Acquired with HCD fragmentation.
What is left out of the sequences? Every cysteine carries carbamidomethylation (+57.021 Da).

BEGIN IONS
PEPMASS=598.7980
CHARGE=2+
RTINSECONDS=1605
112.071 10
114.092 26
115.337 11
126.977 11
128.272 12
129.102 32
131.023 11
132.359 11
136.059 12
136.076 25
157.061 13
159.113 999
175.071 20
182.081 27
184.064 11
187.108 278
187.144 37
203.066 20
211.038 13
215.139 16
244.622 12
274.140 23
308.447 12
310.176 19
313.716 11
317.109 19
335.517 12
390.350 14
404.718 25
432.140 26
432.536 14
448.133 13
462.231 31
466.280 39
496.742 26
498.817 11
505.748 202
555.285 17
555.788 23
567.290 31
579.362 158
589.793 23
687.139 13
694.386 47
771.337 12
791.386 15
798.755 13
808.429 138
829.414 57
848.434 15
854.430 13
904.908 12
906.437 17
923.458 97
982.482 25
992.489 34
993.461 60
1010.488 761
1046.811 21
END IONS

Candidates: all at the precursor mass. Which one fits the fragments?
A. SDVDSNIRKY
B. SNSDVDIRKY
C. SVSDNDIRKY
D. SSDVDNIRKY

Option C. For the b and y ions, the match counts are 6 for A, 6 for B, 14 for C and 8 for D.

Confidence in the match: 99%
Peak annotations:
136.076  imm. Y
159.113  a2
175.071  internal SD-CO
182.081  y1
187.108  b2
203.066  internal SD
274.140  b3
310.176  y2
317.109  internal SDN
404.718  y6²⁺
462.231  y7²⁺
466.280  y3
496.742  y8-H2O²⁺
505.748  y8²⁺
555.285  y9²⁺
555.788  y9²⁺ M+1
579.362  y4
589.793  parent-H2O²⁺
694.386  y5
808.429  y6
906.437  y7-NH3
923.458  y7
992.489  y8-H2O
993.461  y8-NH3
1010.488  y8